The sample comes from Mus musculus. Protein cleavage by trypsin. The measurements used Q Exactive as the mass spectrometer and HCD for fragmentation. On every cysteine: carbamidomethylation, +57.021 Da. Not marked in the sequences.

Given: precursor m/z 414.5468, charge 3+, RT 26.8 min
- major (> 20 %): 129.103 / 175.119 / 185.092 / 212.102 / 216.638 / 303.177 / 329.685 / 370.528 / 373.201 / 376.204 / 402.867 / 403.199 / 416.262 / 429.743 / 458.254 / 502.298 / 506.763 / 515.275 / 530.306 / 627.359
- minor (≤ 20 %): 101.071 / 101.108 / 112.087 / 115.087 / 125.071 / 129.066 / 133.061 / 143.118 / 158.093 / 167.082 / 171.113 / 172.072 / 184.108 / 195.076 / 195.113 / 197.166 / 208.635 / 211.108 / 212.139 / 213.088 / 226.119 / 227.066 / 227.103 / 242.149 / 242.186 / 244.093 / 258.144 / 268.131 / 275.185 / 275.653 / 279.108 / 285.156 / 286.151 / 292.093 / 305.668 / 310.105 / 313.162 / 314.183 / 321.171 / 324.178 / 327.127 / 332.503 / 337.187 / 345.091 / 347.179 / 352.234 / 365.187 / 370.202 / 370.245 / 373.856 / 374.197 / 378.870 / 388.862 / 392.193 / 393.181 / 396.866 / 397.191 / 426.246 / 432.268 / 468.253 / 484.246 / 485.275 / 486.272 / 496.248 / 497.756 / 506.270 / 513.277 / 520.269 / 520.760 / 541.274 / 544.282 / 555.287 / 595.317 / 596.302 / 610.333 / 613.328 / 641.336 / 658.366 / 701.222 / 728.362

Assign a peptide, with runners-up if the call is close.
DPNGLSPETRR
Posterior probability: 0.99
Competing matches: none

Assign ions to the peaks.
y9 2+ (515.275); y8 2+ (458.254); y6 2+ (373.201); a2 (185.092); y5 2+ (329.685); y1 (175.119); y9-NH3 2+ (506.763); y3 2+ (216.638); y10 3+ (376.204); y7 2+ (429.743); PN internal (212.102); b2-H2O (195.076); b2 (213.088); y5-NH3 (641.336); y5-NH3 2+ (321.171); NG internal (172.072); GL-CO internal (143.118); immonium R-NH3 (112.087); y6-NH3 (728.362); y3 (432.268); PE internal (227.103); y10-NH3 2+ (555.287); NGL internal (285.156); b3-NH3 (310.105); GL internal (171.113); y1-NH3 (158.093); PN-CO internal (184.108); y9-H2O 2+ (506.270); b3 (327.127); GLS internal (258.144); y5 (658.366); y4-NH3 (544.282)
Another precursor seems to contribute: KLQDQPNIQR/3 at m/z 413.90, with b2 (242.186); y2 (303.177); b3 (370.245); y3 (416.262); b4 (485.275); y4 (530.306); b5 (613.328); y5 (627.359)